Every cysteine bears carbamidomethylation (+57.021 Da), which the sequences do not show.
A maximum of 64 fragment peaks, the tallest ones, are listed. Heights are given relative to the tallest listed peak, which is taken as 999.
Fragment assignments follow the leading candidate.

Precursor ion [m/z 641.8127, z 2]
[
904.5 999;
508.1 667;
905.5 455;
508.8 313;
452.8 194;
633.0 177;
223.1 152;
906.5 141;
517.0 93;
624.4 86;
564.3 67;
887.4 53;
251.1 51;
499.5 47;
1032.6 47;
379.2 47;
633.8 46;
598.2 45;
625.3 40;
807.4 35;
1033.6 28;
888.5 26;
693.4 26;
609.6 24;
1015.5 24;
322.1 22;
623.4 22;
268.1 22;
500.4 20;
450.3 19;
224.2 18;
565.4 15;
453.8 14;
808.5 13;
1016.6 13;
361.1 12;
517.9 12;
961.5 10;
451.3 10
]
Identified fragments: 322.1 = y(2), 450.3 = y(3), 564.3 = y(4), 693.4 = y(5), 807.4 = y(6), 904.5 = y(7), 452.8 = y(7)(2+), 1032.6 = y(8), 517.0 = y(8)(2+), 251.1 = b(2), 379.2 = b(3), 961.5 = b(8), 887.4 = y(7)-NH3, 1015.5 = y(8)-NH3, 223.1 = a(2), 633.0 = parent-H2O(2+), 565.4 = y(4) 13C, 808.5 = y(6) 13C, 888.5 = y(7)-NH3 13C, 905.5 = y(7) 13C, 1016.6 = y(8)-NH3 13C, 1033.6 = y(8) 13C
Match: SYQPNENKFR (99%)
Mods: none; Elemental formula: C56H83N17O18; Calculated monoisotopic mass: 1281.6102 Da; Mass error: +0.5 ppm; Bond coverage: 7 of 9; Organism: Homo sapiens; Measured neutral mass: 1281.611 Da; Order not fixed by the main ion series: S1-Y2, F9-R10

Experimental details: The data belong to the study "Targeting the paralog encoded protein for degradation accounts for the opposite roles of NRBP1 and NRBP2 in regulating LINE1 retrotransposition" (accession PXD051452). Sample: Homo sapiens. Recorded for this sample: strain: MCF-7; material: cells; extract: immunoprecipitate, in-gel trypsin digest. For digestion, trypsin was used. MS2 resolution: low (0.5 m/z tolerance).